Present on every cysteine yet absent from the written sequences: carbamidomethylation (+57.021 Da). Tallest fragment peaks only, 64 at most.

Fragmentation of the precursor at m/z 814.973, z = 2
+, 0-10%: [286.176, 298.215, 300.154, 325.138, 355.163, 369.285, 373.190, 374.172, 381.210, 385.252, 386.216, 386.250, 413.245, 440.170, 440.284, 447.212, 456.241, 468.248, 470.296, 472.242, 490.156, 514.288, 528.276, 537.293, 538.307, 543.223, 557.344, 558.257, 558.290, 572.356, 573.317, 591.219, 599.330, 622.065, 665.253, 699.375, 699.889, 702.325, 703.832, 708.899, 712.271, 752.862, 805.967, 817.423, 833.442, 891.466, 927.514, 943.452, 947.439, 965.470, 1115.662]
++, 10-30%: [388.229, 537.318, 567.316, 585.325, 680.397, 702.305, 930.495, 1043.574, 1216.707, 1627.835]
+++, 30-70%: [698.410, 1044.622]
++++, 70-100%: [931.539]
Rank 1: LVEATALPVYALGGVR
Certainty: 0.90
Not ruled out: none
PTMs: none
Molecular formula: C75H125N19O21
Calculated mass: 1627.9297 Da
Backbone bonds with an ion: 7 of 15
Measured neutral mass: 1627.931 Da
Residues the ladder does not order: L1-V2, E3-A4, P8-Y10, A11-L12, G13-R16
Fragment matches:
286.176	int(TAL)
300.154	int(VEA)
388.229	y4
413.245	b4
514.288	b5
567.316	b6-H2O
572.356	y6
585.325	b6
680.397	b7-H2O
698.410	b7
699.889	y14-H2O^2+
708.899	y14^2+
805.967	precursor-H2O^2+
931.539	y9
1044.622	y10
1115.662	y11
1216.707	y12

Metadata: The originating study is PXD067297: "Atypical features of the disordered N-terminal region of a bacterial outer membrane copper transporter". The sample was obtained from Caulobacter vibrioides NA1000. Sample conditions: strain: NA1000; medium: PYE. Protein cleavage by trypsin. Mass spectrometer: timsTOF Pro.